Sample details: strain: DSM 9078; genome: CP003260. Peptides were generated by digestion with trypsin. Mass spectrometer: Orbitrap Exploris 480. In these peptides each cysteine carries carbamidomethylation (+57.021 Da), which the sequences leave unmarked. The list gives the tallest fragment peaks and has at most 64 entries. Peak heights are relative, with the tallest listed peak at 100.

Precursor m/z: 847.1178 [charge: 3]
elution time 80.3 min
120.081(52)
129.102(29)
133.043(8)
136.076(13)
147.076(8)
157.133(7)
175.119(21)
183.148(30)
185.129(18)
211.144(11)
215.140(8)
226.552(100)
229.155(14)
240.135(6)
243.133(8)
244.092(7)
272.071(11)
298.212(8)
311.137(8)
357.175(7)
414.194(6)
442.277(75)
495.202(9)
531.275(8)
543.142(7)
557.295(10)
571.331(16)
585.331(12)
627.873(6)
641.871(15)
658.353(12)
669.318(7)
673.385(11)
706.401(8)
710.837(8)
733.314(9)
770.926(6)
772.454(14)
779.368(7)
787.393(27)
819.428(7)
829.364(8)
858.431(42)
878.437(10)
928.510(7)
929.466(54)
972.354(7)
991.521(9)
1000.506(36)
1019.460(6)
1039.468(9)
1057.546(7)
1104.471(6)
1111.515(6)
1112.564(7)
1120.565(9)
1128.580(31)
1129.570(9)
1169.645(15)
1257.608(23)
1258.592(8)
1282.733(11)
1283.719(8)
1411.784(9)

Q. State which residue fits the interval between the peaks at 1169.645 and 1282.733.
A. The difference is 113.088, which corresponds to leucine or isoleucine (L/I), residue mass 113.084.

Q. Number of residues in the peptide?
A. Peptide length = 24 residues.

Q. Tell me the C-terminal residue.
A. R = arginine.

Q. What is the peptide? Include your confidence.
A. KELGGKSLDQLIEQAAAETDPAVR [0.99]

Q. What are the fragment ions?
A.
175.12 y1
442.28 y4
658.35 y6
787.39 y7
858.43 y8
929.47 y9
1000.51 y10
1128.58 y11
1257.61 y12
928.51 b9
1169.65 b11
585.33 b11++
1282.73 b12
641.87 b12++
1411.78 b13
706.40 b13++
240.14 b2-H2O
215.14 int(EL-CO)
243.13 int(EL)
244.09 int(DQ)
357.18 int(LDQ)

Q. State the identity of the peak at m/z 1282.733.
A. The peak at m/z 1282.733 is b12: the first 12 residues (KELGGKSLDQLI), charge 1+.

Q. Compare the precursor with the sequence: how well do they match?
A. Theoretical m/z = 847.1169, thus error = +1.0 ppm.